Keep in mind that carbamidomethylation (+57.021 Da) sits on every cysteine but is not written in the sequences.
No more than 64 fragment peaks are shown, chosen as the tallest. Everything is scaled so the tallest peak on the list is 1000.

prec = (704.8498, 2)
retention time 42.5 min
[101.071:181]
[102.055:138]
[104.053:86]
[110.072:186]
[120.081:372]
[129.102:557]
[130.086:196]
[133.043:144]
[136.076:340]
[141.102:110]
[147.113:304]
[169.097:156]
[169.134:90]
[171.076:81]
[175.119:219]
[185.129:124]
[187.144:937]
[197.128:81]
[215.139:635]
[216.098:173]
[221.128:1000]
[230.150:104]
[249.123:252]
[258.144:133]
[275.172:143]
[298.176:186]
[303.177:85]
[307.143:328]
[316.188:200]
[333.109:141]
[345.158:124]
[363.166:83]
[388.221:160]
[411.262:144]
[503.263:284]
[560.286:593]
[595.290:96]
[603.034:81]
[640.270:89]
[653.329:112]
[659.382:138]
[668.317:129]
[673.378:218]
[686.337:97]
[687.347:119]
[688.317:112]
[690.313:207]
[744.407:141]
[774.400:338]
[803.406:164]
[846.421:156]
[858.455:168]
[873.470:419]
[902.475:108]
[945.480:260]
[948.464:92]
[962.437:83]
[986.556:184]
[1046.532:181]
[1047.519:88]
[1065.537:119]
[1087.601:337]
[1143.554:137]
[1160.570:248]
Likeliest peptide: TFNTSNALGPVCK
Certainty: 99%
Elemental formula: C60H97N17O20S | Theoretical neutral mass: 1407.6816 Da | Mass error: +2.4 ppm | Share of listed intensity explained: 41% | Cleavages seen: 10 of 12 | Protein: Isoform 12 of Sorbin and SH3 domain-containing protein 1 (SORBS1, Q9BX66-12) | Position in protein: 496-508 | Species: Homo sapiens | Precursor neutral mass: 1407.685 Da
What each peak is:
[101.071:181] [n/a]
[102.055:138] [n/a]
[104.053:86] [n/a]
[110.072:186] [n/a]
[120.081:372] [immonium F]
[129.102:557] [y1-H2O+]
[130.086:196] [y1-NH3+]
[133.043:144] [immonium C(cam)]
[136.076:340] [n/a]
[141.102:110] [n/a]
[147.113:304] [y1+]
[169.097:156] [n/a]
[169.134:90] [n/a]
[171.076:81] [n/a]
[175.119:219] [n/a]
[185.129:124] [n/a]
[187.144:937] [n/a]
[197.128:81] [n/a]
[215.139:635] [n/a]
[216.098:173] [n/a]
[221.128:1000] [a2+]
[230.150:104] [n/a]
[249.123:252] [b2+]
[258.144:133] [n/a]
[275.172:143] [n/a]
[298.176:186] [n/a]
[303.177:85] [n/a]
[307.143:328] [y2+]
[316.188:200] [n/a]
[333.109:141] [n/a]
[345.158:124] [b3-H2O+]
[363.166:83] [b3+]
[388.221:160] [n/a]
[411.262:144] [n/a]
[503.263:284] [y4+]
[560.286:593] [y5+]
[595.290:96] [n/a]
[603.034:81] [n/a]
[640.270:89] [n/a]
[653.329:112] [n/a]
[659.382:138] [n/a]
[668.317:129] [n/a]
[673.378:218] [y6+]
[686.337:97] [n/a]
[687.347:119] [n/a]
[688.317:112] [n/a]
[690.313:207] [n/a]
[744.407:141] [y7+]
[774.400:338] [n/a]
[803.406:164] [n/a]
[846.421:156] [n/a]
[858.455:168] [y8+]
[873.470:419] [n/a]
[902.475:108] [n/a]
[945.480:260] [y9+]
[948.464:92] [n/a]
[962.437:83] [n/a]
[986.556:184] [n/a]
[1046.532:181] [y10+]
[1047.519:88] [n/a]
[1065.537:119] [n/a]
[1087.601:337] [n/a]
[1143.554:137] [y11-NH3+]
[1160.570:248] [y11+]

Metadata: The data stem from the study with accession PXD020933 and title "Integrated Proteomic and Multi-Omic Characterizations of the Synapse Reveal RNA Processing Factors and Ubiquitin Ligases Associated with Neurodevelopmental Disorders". The study covers Homo sapiens and Mus musculus. Sample details: strain: hiPSC-derived induced neurons; material: induced neurons; time: 3 weeks; extract: postsynaptic density fraction. For digestion, trypsin was used. Tandem mass spectra were obtained on Q Exactive by means of HCD fragmentation.